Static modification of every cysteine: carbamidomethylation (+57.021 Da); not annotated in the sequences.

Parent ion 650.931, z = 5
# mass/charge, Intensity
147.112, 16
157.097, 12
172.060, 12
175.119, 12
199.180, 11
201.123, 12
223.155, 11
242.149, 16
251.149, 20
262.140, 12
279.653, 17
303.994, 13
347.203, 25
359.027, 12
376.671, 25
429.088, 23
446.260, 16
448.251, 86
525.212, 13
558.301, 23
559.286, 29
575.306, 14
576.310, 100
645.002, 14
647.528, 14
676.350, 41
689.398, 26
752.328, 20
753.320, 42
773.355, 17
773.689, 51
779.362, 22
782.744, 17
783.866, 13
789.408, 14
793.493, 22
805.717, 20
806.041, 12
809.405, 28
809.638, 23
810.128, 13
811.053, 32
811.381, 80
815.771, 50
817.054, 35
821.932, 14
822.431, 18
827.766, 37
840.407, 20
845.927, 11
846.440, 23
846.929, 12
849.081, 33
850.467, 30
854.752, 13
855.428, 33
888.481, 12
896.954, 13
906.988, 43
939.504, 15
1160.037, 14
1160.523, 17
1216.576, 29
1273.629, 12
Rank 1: QFEHLDPQNQHTFEARDLELLIQTATR
Assignment confidence: highly likely
Modified residues: none
Chemical formula: C142H220N42O46
Theoretical neutral mass: 3249.6167 Da
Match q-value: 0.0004
From protein: Nucleobindin-1 (NUCB1, Q0P569)
Location: 134-160
Interpreted peaks: 175.119 -> y1; 347.203 -> y3; 448.251 -> y4; 576.310 -> y5; 689.398 -> y6; 888.481 -> y15++; 827.766 -> y21+++; 779.362 -> b19+++; 817.054 -> b20+++; 854.752 -> b21+++; 558.301 -> y5-H2O; 559.286 -> y5-NH3; 279.653 -> y5-H2O++; 525.212 -> b4-NH3; 752.328 -> b6-H2O; 753.320 -> b6-NH3; 376.671 -> b6-H2O++; 1216.576 -> b20-NH3++; 647.528 -> precursor-NH3^5

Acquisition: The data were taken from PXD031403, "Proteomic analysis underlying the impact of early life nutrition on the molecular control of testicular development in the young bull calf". Sample: Bos taurus. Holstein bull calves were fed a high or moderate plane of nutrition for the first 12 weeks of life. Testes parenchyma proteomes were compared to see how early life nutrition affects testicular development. Sample details: material: testes parenchyma. Peptides were produced with trypsin as the protease. MS instrument: Q Exactive | fragmentation: HCD.